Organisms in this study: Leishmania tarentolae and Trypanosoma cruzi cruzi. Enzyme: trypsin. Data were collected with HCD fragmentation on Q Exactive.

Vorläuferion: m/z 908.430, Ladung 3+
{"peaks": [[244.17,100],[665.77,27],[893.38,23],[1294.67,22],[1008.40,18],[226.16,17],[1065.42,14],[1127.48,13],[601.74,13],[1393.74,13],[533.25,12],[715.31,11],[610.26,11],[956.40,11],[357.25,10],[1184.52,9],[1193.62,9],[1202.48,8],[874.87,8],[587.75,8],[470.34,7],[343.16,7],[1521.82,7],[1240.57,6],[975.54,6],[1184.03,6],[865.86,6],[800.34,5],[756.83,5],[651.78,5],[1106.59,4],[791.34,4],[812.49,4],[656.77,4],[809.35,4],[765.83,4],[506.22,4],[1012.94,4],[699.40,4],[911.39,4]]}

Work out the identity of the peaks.
mz,ion
244.17,y2 +PK
357.25,y3 +L
470.34,y4 +L
699.40,y6 +ND
812.49,y7 +L
975.54,y8 +Y
1106.59,y9 +M
1193.62,y10 +S
1294.67,y11 +T
1393.74,y12 +V
533.25,b5
893.38,b9
1008.40,b10 +N(deam)
1065.42,b11 +G
1202.48,b12 +H
601.74,b12^2
665.77,b13^2 +Q
715.31,b14^2 +V
765.83,b15^2 +T
809.35,b16^2 +S
874.87,b17^2 +M
956.40,b18^2 +Y
1012.94,b19^2 +L
1127.48,b21^2 +ND
1184.03,b22^2 +L
1240.57,b23^2 +L
226.16,y2-18
656.77,b13-18^2
756.83,b15-18^2
800.34,b16-18^2
865.86,b17-18^2
343.16,internal-LND
506.22,internal-YLND

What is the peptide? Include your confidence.
GFRGDGSTDN(deam)GHQVTSMYLNDLLPK (confident)

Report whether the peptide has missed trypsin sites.
The missed-cleavage count is 1, with no cut after R3.

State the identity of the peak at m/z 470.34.
Ion: y4. m/z: 470.34. Corresponds to the last 4 residues (LLPK), charge 1+.